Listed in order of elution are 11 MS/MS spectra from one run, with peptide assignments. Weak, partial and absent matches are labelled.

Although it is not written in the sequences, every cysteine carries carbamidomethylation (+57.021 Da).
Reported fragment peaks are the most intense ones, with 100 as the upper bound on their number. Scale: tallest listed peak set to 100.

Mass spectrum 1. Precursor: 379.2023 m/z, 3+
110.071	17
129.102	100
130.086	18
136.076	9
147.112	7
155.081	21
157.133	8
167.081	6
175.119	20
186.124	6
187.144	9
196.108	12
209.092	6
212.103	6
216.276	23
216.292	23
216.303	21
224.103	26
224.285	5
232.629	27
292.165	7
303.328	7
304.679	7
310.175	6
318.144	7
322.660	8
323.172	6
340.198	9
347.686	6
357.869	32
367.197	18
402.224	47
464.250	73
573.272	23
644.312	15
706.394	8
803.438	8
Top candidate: M(+15.99)GKPNKPGYK - 0.99
Fragment ions: y1+ 147.112, y2+ 310.175, y3+ 367.197, y4+ 464.250, y4++ 232.629, y6+ 706.394, y7+ 803.438, y7++ 402.224, b3++ 167.081, y1-H2O+ 129.102, y1-NH3+ 130.086, y2-H2O+ 292.165, prec-CH4SO+++ 357.869, internal-PGY 318.144, internal-KPN 340.198, imm. Y 136.076

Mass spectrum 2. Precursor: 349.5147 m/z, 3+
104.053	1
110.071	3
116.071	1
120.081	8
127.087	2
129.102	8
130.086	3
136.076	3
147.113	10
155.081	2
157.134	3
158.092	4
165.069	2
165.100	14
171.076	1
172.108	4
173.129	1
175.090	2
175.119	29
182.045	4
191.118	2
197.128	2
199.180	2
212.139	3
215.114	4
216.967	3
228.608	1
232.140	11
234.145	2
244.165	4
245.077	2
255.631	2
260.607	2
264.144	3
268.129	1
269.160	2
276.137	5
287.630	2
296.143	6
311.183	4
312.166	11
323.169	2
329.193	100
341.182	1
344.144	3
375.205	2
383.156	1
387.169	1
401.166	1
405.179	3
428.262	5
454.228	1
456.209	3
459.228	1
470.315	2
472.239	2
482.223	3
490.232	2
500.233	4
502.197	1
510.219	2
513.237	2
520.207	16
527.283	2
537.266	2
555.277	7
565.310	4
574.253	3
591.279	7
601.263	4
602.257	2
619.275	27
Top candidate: M(+15.99)KEDVVPGR - 0.99
Fragment ions: y1+ 175.119, y2+ 232.140, y3+ 329.193, y3++ 165.100, y4+ 428.262, b2+ 276.137, b3+ 405.179, b4+ 520.207, b4++ 260.607, b5+ 619.275, y1-NH3+ 158.092, y2-NH3+ 215.114, y3-H2O+ 311.183, y3-NH3+ 312.166, b2-CH4SO+ 212.139, b3-CH4SO+ 341.182, b3-H2O+ 387.169, b4-CH4SO+ 456.209, b4-H2O+ 502.197, b5-CH4SO+ 555.277, b5-H2O+ 601.263, a5+ 591.279, internal-PG-CO 127.087, internal-PG 155.081, internal-VP 197.128, internal-ED 245.077, internal-EDV 344.144, internal-KEDV 472.239, imm. M 104.053

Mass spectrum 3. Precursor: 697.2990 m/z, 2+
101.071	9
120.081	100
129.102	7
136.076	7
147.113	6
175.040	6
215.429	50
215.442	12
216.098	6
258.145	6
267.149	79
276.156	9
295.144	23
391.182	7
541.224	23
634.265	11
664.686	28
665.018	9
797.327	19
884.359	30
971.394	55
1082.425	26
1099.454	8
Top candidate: FFQSSYDQDEK - 0.99
Fragment ions: y1+ 147.113, y2+ 276.156, y3+ 391.182, y5+ 634.265, y6+ 797.327, y7+ 884.359, y8+ 971.394, y9+ 1099.454, b2+ 295.144, y1-H2O+ 129.102, y2-H2O+ 258.145, y9-NH3+ 1082.425, y9-H2O++ 541.224, a2+ 267.149, internal-QS 216.098, imm. Q 101.071, imm. F 120.081, imm. Y 136.076

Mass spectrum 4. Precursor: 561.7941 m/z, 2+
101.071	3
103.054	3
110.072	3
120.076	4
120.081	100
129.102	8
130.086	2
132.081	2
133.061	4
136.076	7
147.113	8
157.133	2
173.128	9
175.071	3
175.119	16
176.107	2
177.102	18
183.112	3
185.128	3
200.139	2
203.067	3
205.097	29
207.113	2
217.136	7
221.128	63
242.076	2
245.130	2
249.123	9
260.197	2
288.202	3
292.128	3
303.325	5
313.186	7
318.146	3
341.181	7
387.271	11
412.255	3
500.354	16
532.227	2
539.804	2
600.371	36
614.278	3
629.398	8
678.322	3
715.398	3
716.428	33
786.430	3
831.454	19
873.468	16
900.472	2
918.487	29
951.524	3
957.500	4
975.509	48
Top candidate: FGSDSEIVIR - 0.50; alternatively FGSDSELVIR - 0.50
Fragment ions (best match): y1+ 175.119, y2+ 288.202, y3+ 387.271, y4+ 500.354, y5+ 629.398, y6+ 716.428, y7+ 831.454, y8+ 918.487, y9+ 975.509, b2+ 205.097, b3+ 292.128, y8-H2O+ 900.472, y9-H2O+ 957.500, a2+ 177.102, internal-SD-CO 175.071, internal-SD 203.067, imm. F 120.081

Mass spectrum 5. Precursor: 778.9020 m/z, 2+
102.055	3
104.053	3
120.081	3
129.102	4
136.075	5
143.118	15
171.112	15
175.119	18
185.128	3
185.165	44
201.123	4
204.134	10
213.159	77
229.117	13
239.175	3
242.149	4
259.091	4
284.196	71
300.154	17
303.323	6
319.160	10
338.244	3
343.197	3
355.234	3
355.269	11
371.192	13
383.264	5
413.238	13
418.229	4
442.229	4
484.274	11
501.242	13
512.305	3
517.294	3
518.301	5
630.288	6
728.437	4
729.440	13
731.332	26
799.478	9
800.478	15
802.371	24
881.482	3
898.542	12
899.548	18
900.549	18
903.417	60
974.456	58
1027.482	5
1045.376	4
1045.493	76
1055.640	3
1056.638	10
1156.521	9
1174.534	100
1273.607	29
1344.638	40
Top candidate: VLAVEAATATEYYR - 0.99
Fragment ions: y1+ 175.119, y3+ 501.242, y4+ 630.288, y5+ 731.332, y6+ 802.371, y7+ 903.417, y8+ 974.456, y9+ 1045.493, y10+ 1174.534, y11+ 1273.607, y12+ 1344.638, b2+ 213.159, b3+ 284.196, b4+ 383.264, b5+ 512.305, y9-H2O+ 1027.482, y10-H2O+ 1156.521, a2+ 185.165, a4+ 355.269, internal-AV-CO 143.118, internal-AV 171.112, internal-LA 185.128, internal-VE-CO 201.123, internal-VE 229.117, internal-AVE 300.154, internal-LAVE 413.238, imm. E 102.055, imm. Y 136.075
Further peaks fit a co-eluting peptide: AAVEEGVVAGGGVALVR [z=2] - b3+ 242.149, b4+ 371.192, y8+ 728.437, y9+ 799.478, y10+ 898.542

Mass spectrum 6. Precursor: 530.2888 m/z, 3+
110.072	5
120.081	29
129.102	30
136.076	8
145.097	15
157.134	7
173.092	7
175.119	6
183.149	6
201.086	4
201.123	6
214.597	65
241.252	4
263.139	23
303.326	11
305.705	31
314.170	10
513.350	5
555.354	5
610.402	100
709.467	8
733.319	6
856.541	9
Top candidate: TANM(+15.99)ADIFVPLKPR - 0.90
Fragment ions: y1+ 175.119, y4+ 513.350, y5+ 610.402, y5++ 305.705, y6+ 709.467, y7+ 856.541, b2+ 173.092, b7+ 733.319, a2+ 145.097, imm. F 120.081

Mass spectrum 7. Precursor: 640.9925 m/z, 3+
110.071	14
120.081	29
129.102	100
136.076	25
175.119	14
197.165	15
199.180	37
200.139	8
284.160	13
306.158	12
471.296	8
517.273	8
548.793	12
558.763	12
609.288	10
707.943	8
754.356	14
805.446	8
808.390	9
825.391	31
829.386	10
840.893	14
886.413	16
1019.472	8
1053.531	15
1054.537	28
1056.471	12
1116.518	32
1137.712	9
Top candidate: KISFIDTPGHAAFTEMR - 0.90
Fragment ions: y1+ 175.119, y2+ 306.158, y6+ 754.356, y7+ 825.391, y9+ 1019.472, y10+ 1116.518, y10++ 558.763, y11++ 609.288, b7+ 805.446, b10++ 548.793, imm. H 110.071, imm. F 120.081

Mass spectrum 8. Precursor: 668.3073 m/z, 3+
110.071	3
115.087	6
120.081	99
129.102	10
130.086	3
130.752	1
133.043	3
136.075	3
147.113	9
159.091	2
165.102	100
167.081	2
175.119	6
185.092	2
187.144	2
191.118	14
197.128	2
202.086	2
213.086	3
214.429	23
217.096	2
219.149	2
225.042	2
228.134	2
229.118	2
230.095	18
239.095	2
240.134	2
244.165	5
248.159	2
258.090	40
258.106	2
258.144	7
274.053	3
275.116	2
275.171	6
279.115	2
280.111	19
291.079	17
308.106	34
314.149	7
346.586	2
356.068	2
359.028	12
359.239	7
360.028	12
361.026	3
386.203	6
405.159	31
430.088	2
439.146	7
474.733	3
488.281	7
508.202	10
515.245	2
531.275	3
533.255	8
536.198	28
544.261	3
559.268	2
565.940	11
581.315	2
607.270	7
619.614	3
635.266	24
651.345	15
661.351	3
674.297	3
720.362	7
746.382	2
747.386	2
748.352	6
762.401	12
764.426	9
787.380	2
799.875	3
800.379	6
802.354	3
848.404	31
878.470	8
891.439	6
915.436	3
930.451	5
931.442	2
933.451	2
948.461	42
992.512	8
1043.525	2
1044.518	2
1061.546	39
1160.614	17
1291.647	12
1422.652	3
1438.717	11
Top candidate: FCPCFMVIGETKEEQK - 0.99
Fragment ions: y1+ 147.113, y2+ 275.171, y4+ 533.255, y5+ 661.351, y6+ 762.401, y7+ 891.439, y8+ 948.461, y8++ 474.733, y9+ 1061.546, y9++ 531.275, y10+ 1160.614, y11+ 1291.647, y12+ 1438.717, y13++ 799.875, y14++ 848.404, y14+++ 565.940, b2+ 308.106, b3+ 405.159, y1-H2O+ 129.102, y1-NH3+ 130.086, y2-NH3+ 258.144, y3-H2O+ 386.203, y4-H2O+ 515.245, y8-H2O+ 930.451, y8-NH3+ 931.442, y9-H2O+ 1043.525, y9-NH3+ 1044.518, a2+ 280.111, internal-CP-CO 230.095, internal-CP 258.090, internal-EQ 258.106, internal-FM 279.115, internal-CFM 439.146, internal-PCFM 536.198, internal-PCFMV 635.266, internal-PCFMVI 748.352, imm. F 120.081, imm. C(cam) 133.043

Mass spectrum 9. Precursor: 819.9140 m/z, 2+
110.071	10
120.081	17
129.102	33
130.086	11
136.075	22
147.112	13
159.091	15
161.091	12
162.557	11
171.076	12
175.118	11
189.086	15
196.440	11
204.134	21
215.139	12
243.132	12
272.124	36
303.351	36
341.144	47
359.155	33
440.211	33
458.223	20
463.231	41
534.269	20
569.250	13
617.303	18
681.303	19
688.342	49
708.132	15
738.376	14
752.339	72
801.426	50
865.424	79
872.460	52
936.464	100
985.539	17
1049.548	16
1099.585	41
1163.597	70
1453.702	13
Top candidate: STTSVNLAIAM(+15.99)AMQGK - 0.99
Fragment ions: y1+ 147.112, y2+ 204.134, y4+ 463.231, y5+ 534.269, y6+ 681.303, y7+ 752.339, y8+ 865.424, y9+ 936.464, y10+ 1049.548, y11+ 1163.597, b2+ 189.086, y1-H2O+ 129.102, y1-NH3+ 130.086, y6-CH4SO+ 617.303, y7-CH4SO+ 688.342, y8-CH4SO+ 801.426, y9-CH4SO+ 872.460, y11-CH4SO+ 1099.585, b2-H2O+ 171.076, b3-H2O+ 272.124, b4-H2O+ 359.155, b5-H2O+ 458.223, a2+ 161.091

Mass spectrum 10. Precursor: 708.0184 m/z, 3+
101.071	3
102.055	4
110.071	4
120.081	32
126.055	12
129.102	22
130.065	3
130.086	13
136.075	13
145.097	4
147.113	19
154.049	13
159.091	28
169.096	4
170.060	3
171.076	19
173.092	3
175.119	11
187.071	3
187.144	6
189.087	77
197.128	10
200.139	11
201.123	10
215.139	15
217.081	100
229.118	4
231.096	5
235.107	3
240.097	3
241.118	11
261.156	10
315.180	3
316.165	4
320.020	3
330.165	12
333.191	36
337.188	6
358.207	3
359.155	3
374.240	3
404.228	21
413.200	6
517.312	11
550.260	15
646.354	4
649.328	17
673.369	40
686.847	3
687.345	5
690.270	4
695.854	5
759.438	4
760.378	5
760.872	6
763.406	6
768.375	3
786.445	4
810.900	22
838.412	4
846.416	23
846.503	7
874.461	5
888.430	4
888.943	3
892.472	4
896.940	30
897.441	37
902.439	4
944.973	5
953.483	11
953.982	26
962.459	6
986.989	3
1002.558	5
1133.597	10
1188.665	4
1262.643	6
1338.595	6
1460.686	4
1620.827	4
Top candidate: SELTATEQEMKDLEIAWK - 0.99
Fragment ions: y1+ 147.113, y2+ 333.191, y3+ 404.228, y4+ 517.312, y5+ 646.354, y6+ 759.438, y7+ 874.461, y8+ 1002.558, y9+ 1133.597, y10+ 1262.643, y11++ 695.854, y12++ 760.378, y13++ 810.900, y14++ 846.416, y15++ 896.940, y16++ 953.483, b2+ 217.081, b3+ 330.165, y1-H2O+ 129.102, y1-NH3+ 130.086, y2-H2O+ 315.180, y2-NH3+ 316.165, y11-H2O++ 686.847, y11-NH3++ 687.345, y15-NH3++ 888.430, y16-NH3++ 944.973, b4-H2O+ 413.200, a2+ 189.087, internal-TA-CO 145.097, internal-TA 173.092, internal-LT-CO 187.144, internal-LT-H2O 197.128, internal-DL-CO 201.123, internal-LT 215.139, internal-DL 229.118, internal-TE 231.096, internal-TEQ 359.155, imm. Q 101.071, imm. E 102.055, imm. W 159.091, y15++ 13C 897.441

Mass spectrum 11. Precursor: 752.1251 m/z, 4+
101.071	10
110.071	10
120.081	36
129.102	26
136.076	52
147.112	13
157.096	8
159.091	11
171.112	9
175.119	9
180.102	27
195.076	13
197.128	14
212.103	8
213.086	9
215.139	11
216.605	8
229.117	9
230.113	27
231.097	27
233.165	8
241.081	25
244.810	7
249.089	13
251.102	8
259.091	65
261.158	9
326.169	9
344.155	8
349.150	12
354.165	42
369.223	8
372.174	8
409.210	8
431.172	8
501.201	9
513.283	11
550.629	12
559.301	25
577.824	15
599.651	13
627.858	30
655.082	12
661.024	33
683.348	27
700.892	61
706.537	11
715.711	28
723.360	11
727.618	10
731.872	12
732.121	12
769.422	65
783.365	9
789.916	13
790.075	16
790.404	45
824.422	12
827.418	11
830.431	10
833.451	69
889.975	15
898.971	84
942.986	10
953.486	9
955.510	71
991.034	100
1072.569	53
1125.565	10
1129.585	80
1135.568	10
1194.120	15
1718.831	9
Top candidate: EEIM(+15.99)TQNYALMQHFVLVTQGMRPPR - 0.99
Fragment ions: y1+ 175.119, y3+ 369.223, y10++ 577.824, y12++ 700.892, y13++ 769.422, y13+++ 513.283, y14++ 833.451, y15++ 898.971, y15+++ 599.651, y16++ 955.510, y17++ 991.034, y17+++ 661.024, y18++ 1072.569, y19++ 1129.585, b2+ 259.091, b3+ 372.174, y7-NH3+ 824.422, y15-H2O++ 889.975, b2-H2O+ 241.081, b3-H2O+ 354.165, b4-H2O+ 501.201, a2+ 231.097, internal-TQ-H2O 212.103, internal-TQ 230.113, internal-M(+15.99)T 249.089, internal-TQN 344.155, internal-NYA 349.150, imm. Q 101.071, imm. H 110.071, imm. F 120.081, imm. Y 136.076

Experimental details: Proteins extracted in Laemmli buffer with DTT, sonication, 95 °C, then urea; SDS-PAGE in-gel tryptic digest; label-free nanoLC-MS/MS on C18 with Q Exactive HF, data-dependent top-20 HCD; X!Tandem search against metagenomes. Conditions of this sample: organism: microbial mat metagenome (Epsilon- and Gammaproteobacteria); material: filamentous microbial biofilm; setting: shallow-water marine gas vent, about 3 m depth; extract: total protein, Laemmli buffer and urea, in-gel trypsin digest; method: label-free nanoLC-MS/MS, C18, Q Exactive HF, data-dependent acquisition. Digestion: trypsin.